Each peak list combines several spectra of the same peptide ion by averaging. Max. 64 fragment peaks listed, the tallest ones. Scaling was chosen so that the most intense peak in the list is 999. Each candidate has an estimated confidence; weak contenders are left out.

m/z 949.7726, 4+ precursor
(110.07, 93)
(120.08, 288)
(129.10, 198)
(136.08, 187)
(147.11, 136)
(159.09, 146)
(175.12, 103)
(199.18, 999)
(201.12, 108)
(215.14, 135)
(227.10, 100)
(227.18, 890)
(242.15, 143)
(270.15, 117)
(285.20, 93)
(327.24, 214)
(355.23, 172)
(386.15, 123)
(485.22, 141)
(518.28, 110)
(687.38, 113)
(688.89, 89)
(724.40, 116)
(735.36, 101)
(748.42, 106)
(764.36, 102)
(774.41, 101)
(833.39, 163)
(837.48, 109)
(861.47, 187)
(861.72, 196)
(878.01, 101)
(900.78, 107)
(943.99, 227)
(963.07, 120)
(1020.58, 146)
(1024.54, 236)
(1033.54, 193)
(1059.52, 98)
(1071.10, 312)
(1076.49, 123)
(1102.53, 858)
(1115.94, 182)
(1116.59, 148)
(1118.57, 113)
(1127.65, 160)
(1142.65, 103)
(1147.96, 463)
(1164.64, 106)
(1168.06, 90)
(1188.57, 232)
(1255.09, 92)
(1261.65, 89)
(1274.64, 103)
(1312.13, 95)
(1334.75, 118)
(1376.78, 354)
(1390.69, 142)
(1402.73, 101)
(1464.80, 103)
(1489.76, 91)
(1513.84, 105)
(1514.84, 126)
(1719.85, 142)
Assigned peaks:
147.11	y1
518.28	y4
1376.78	y12
688.89	y12(2+)
1513.84	y13
878.01	y15(2+)
963.07	y17(2+)
1020.58	y18(2+)
1071.10	y19(2+)
1127.65	y20(2+)
1464.80	y27(2+)
1147.96	y32(3+)
227.18	b2
355.23	b4
129.10	y1-H2O
748.42	y13-H2O(2+)
199.18	a2
327.24	a4
215.14	int. LT
242.15	int. IGA
110.07	H immonium
120.08	F immonium
136.08	Y immonium
1514.84	y13 M+1
Proposed sequence: LIGAPPGYVGFDQGGLLTDAVIKHPHAVLLLDEIEK, 90%
Chemical formula: C176H279N43O50 | Monoisotopic mass: 3795.0611 Da | Matched intensity: 49% | From protein: ATP-dependent Clp protease ATP-binding subunit ClpA (clpA, P0ABH9) | Taxon: Escherichia coli

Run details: Taxonomy: Escherichia coli. Fragmentation technique: HCD.